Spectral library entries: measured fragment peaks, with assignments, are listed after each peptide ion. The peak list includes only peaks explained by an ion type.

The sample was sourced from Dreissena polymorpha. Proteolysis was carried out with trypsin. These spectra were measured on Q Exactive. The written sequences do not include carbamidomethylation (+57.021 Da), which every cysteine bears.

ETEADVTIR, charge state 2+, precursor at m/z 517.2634
803.419 | 29 <y7+>; 785.417 | 7 <y7-H2O+>; 674.384 | 42 <y6+>; 603.347 | 56 <y5+>; 488.319 | 47 <y4+>; 389.253 | 44 <y3+>; 342.128 | 16 <b3-H2O+>; 288.203 | 8 <y2+>
231.098 | 7 <b2+>; 213.087 | 22 <b2-H2O+>; 203.102 | 23 <a2+>; 175.119 | 86 <y1+>; 158.092 | 15 <y1-NH3+>; 112.087 | 7 <imm. R-NH3>; 102.055 | 72 <a1+>; 88.040 | 19 <imm. D>
86.097 | 100 <imm. L/I>; 84.045 | 40 <imm. E-H2O>; 74.060 | 17 <imm. T>; 72.081 | 65 <imm. V>
Probability correct: 99%

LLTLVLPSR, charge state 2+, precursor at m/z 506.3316
785.492 | 34 <y7+>; 684.440 | 14 <y6+>; 571.356 | 30 <y5+>; 472.287 | 16 <y4+>; 359.203 | 13 <y3+>; 342.178 | 6 <y3-NH3+>; 328.223 | 8 <b3+>; 314.208 | 2 <TLV internal>
310.211 | 8 <b3-H2O+>; 227.176 | 15 <b2+>; 215.139 | 13 <LT internal>; 213.159 | 2 <LV internal>; 199.181 | 33 <a2+>; 197.128 | 5 <LT-H2O internal>; 187.144 | 18 <LT-CO internal>; 175.119 | 11 <y1+>
86.097 | 100 <imm. L/I>; 74.061 | 9 <imm. T>; 72.082 | 11 <imm. V>; 70.066 | 10 <imm. P>
Probability correct: 99%

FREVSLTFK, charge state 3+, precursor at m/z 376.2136
619.319 | 12 <b5+>; 601.309 | 13 <b5-H2O+>; 595.348 | 7 <y5+>; 591.325 | 6 <a5+>; 532.289 | 10 <b4+>; 508.311 | 6 <y4+>; 504.295 | 9 <a4+>; 490.299 | 2 <y4-H2O+>
433.218 | 22 <b3+>; 416.193 | 2 <b3-NH3+>; 405.222 | 13 <a3+>; 395.228 | 20 <y3+>; 304.177 | 10 <b2+>; 298.175 | 3 <y5++>; 294.181 | 18 <y2+>; 287.150 | 13 <b2-NH3+>
276.169 | 4 <y2-H2O+>; 249.125 | 2 <TF internal>; 221.129 | 16 <TF-CO internal>; 217.114 | 2 <b3++>; 215.139 | 2 <LT internal>; 201.123 | 8 <SL internal>; 183.112 | 2 <SL-H2O internal>; 173.129 | 16 <SL-CO internal>
147.113 | 39 <y1+>; 130.086 | 17 <y1-NH3+>; 129.113 | 2 <imm. R>; 129.102 | 31 <y1-H2O+>; 120.081 | 100 <imm. F>; 112.087 | 2 <imm. R-NH3>; 102.055 | 5 <imm. E>; 86.097 | 65 <imm. L/I>
84.081 | 27 <imm. K-NH3>; 84.045 | 4 <imm. E-H2O>
Probability correct: 99%

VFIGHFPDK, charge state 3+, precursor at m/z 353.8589
700.341 | 10 <y6+>; 506.256 | 9 <y4+>; 488.250 | 2 <y4-H2O+>; 455.242 | 2 <FIGH internal>; 359.191 | 15 <y3+>; 350.676 | 3 <y6++>; 342.156 | 15 <GHF internal>; 322.163 | 5 <y5++>
308.172 | 7 <IGH internal>; 285.135 | 2 <HF internal>; 262.139 | 5 <y2+>; 261.160 | 2 <FI internal>; 257.140 | 2 <HF-CO internal>; 233.165 | 18 <FI-CO internal>; 219.149 | 22 <a2+>; 213.086 | 2 <PD internal>
195.088 | 15 <GH internal>; 167.094 | 5 <GH-CO internal>; 147.113 | 21 <y1+>; 130.087 | 15 <y1-NH3+>; 129.102 | 21 <y1-H2O+>; 120.081 | 100 <imm. F>; 110.072 | 11 <imm. H>; 86.097 | 46 <imm. L/I>
84.081 | 22 <imm. K-NH3>
Probability correct: 99%

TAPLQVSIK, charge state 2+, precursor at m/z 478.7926
784.497 | 13 <y7+>; 687.440 | 17 <y6+>; 574.355 | 19 <y5+>; 557.332 | 8 <y5-NH3+>; 556.342 | 4 <y5-H2O+>; 525.303 | 5 <PLQVS internal>; 446.297 | 7 <y4+>; 438.271 | 6 <PLQV internal>
392.750 | 30 <y7++>; 347.227 | 6 <y3+>; 339.202 | 16 <PLQ internal>; 260.196 | 4 <y2+>; 242.187 | 4 <y2-H2O+>; 242.150 | 2 <a3+>; 228.134 | 5 <QV internal>; 215.139 | 4 <y4-NH3++>
211.143 | 9 <PL internal>; 201.123 | 2 <SI internal>; 183.149 | 24 <PL-CO internal>; 173.129 | 6 <SI-CO internal>; 173.092 | 18 <b2+>; 147.113 | 15 <y1+>; 145.097 | 53 <a2+>; 130.087 | 8 <y1-NH3+>
129.102 | 51 <y1-H2O+>; 101.071 | 15 <imm. Q>; 86.097 | 100 <imm. L/I>; 84.081 | 31 <imm. K-NH3>; 84.045 | 7 <imm. Q-NH3>; 74.061 | 7 <a1+>; 72.081 | 31 <imm. V>; 70.066 | 49 <imm. P>
Probability correct: 99%

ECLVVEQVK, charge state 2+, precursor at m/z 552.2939
814.502 | 9 <y7+>; 701.419 | 20 <y6+>; 602.351 | 26 <y5+>; 503.282 | 14 <y4+>; 485.272 | 2 <y4-H2O+>; 456.246 | 10 <VVEQ internal>; 385.153 | 19 <b3-H2O+>; 374.236 | 3 <y3+>
356.229 | 4 <y3-H2O+>; 290.082 | 12 <b2+>; 272.070 | 25 <b2-H2O+>; 246.182 | 8 <y2+>; 147.113 | 25 <y1+>; 133.043 | 4 <imm. C(cam)>; 130.087 | 19 <y1-NH3+>; 129.102 | 71 <y1-H2O+>
102.055 | 18 <a1+>; 101.108 | 3 <imm. K>; 101.071 | 15 <imm. Q>; 86.097 | 100 <imm. L/I>; 84.081 | 65 <imm. K-NH3>; 84.045 | 20 <imm. E-H2O>
Probability correct: 99%